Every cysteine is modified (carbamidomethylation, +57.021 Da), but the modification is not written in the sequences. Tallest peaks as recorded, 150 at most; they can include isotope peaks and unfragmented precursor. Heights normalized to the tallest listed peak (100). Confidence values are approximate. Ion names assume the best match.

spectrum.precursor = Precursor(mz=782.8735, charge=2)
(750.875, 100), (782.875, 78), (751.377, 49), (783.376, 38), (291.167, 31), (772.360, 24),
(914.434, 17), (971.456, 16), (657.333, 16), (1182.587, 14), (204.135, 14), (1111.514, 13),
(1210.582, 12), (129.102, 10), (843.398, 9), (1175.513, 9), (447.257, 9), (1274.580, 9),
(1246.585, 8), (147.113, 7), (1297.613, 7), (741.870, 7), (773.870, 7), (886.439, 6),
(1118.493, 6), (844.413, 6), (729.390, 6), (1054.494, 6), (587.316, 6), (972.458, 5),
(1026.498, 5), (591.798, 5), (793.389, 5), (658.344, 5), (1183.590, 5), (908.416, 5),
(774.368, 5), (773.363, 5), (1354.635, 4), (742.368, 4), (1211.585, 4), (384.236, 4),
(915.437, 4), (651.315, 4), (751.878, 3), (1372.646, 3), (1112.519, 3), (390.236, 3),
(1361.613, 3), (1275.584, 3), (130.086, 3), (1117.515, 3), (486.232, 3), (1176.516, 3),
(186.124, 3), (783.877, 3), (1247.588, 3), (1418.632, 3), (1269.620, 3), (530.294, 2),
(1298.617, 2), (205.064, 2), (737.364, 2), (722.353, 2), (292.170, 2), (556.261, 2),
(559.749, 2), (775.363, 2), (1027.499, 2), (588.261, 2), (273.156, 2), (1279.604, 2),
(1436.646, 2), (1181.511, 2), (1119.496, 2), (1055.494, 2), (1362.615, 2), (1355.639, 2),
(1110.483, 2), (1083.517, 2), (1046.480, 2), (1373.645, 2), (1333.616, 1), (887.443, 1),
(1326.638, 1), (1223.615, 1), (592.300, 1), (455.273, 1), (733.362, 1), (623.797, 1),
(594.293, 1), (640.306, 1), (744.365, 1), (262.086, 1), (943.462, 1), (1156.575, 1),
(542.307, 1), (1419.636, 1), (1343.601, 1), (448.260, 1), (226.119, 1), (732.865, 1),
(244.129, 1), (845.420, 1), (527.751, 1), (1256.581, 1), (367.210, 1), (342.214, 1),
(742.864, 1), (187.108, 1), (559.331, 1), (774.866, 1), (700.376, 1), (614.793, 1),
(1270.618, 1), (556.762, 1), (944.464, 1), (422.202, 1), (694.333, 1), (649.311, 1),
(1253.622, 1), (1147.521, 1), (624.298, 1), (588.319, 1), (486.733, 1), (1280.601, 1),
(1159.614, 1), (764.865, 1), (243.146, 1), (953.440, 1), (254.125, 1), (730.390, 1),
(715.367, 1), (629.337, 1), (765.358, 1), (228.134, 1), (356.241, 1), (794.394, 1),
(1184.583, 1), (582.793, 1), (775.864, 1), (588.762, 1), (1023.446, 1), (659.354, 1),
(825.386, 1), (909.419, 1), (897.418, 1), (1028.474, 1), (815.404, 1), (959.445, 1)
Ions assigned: 129.102 -> y1-H2O, 130.086 -> y1-NH3, 147.113 -> y1, 186.124 -> y2-H2O, 187.108 -> y2-NH3, 204.135 -> y2, 205.064 -> int. GM(ox), 226.119 -> int. GVS-H2O, 228.134 -> b2, 244.129 -> int. GVS, 262.086 -> int. GM(ox)G, 273.156 -> y3-H2O, 291.167 -> y3, 292.170 -> y3 isotope, 356.241 -> a3, 367.210 -> b3-NH3, 384.236 -> b3, 390.236 -> y4, 422.202 -> b8++, 447.257 -> y5, 448.260 -> y5 isotope, 455.273 -> b4, 486.232 -> b10++, 486.733 -> b10++ isotope, 530.294 -> y6-CH4SO, 542.307 -> b5, 559.749 -> b11++, 587.316 -> y7-CH4SO, 588.261 -> b12++, 588.319 -> y7-CH4SO isotope, 588.762 -> b12++ isotope, 594.293 -> y6, 629.337 -> a6, 640.306 -> b6-NH3, 651.315 -> y7, 657.333 -> b6, 658.344 -> y8-CH4SO, 659.354 -> y8-CH4SO isotope, 722.353 -> y8, 729.390 -> y9-CH4SO, 730.390 -> y9-CH4SO isotope, 744.365 -> a7, 750.875 -> precursor-CH4SO++, 751.377 -> precursor-CH4SO++ isotope, 751.878 -> precursor-CH4SO++ 2nd isotope, 772.360 -> b7, 773.363 -> b7 isotope, 773.870 -> precursor-H2O++, 774.368 -> precursor-H2O++ isotope, 774.866 -> precursor-H2O++ 2nd isotope, 775.363 -> precursor-H2O++ 3rd isotope, 782.875 -> precursor++, 783.376 -> precursor++ isotope, 783.877 -> precursor++ 2nd isotope, 793.389 -> y9, 794.394 -> y9 isotope, 815.404 -> a8, 825.386 -> b8-H2O, 843.398 -> b8, 844.413 -> y10-CH4SO, 845.420 -> y10-CH4SO isotope, 886.439 -> a9, 887.443 -> a9 isotope, 908.416 -> y10, 909.419 -> y10 isotope, 914.434 -> b9, 915.437 -> b9 isotope, 943.462 -> a10, 944.464 -> a10 isotope, 953.440 -> b10-H2O, 959.445 -> y11-CH4SO, 971.456 -> b10, 972.458 -> b10 isotope, 1023.446 -> y11, 1046.480 -> y12-CH4SO, 1054.494 -> b11-CH4SO, 1055.494 -> b11-CH4SO isotope, 1110.483 -> y12, 1111.514 -> b12-CH4SO, 1112.519 -> b12-CH4SO isotope, 1117.515 -> y13-CH4SO, 1118.493 -> b11, 1119.496 -> b11 isotope, 1147.521 -> a12, 1175.513 -> b12, 1176.516 -> b12 isotope, 1181.511 -> y13, 1210.582 -> b13-CH4SO, 1211.585 -> b13-CH4SO isotope, 1246.585 -> a13, 1247.588 -> a13 isotope, 1256.581 -> b13-H2O, 1274.580 -> b13, 1275.584 -> b13 isotope, 1297.613 -> b14-CH4SO, 1298.617 -> b14-CH4SO isotope, 1333.616 -> a14, 1343.601 -> b14-H2O, 1354.635 -> b15-CH4SO, 1355.639 -> b15-CH4SO isotope, 1361.613 -> b14, 1362.615 -> b14 isotope, 1418.632 -> b15, 1419.636 -> b15 isotope
Ranked matches:
1) INRASDDAAGM(ox)GVSGK - 0.99
Chemical formula: C61H105N21O25S
Precursor mass error: +0.8 ppm
Precursor neutral mass: 1563.732 Da
Order not shown by the fragments: I1-N2

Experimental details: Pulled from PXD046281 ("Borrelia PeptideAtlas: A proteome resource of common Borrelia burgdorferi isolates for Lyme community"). The biological material was derived from Borreliella burgdorferi. Sample details: run type: fraction series; strain: B31-5A4; extract: total proteome, high pH reversed-phase fractionation; fraction: fraction 9.